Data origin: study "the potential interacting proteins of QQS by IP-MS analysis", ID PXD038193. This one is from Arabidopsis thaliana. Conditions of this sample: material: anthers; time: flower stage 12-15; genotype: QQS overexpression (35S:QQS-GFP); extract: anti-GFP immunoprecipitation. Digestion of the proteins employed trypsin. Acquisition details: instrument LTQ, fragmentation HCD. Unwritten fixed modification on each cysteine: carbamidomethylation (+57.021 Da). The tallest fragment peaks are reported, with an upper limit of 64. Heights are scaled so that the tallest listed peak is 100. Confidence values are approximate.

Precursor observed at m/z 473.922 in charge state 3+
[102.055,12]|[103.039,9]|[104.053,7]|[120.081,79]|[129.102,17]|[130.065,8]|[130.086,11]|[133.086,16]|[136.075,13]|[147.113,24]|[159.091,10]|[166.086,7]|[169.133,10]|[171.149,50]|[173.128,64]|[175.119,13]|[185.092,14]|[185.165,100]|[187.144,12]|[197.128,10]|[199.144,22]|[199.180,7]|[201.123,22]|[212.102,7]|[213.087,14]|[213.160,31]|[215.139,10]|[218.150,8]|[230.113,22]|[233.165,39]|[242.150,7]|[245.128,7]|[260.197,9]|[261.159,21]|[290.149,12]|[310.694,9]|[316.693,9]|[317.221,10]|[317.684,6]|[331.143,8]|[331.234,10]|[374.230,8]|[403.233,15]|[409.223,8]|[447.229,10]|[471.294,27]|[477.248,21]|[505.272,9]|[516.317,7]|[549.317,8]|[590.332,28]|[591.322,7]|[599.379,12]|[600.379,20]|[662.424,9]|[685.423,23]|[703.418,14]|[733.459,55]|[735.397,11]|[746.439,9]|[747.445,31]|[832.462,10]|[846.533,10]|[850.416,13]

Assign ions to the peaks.
147.113 -> y1, 260.197 -> y2, 317.221 -> y3, 477.248 -> y4, 590.332 -> y5, 703.418 -> y6, 832.462 -> y7, 201.123 -> b2, 129.102 -> y1-H2O, 130.086 -> y1-NH3, 173.128 -> a2, 102.055 -> imm E

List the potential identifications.
1. SIAGSTAEILCGLK [0.99]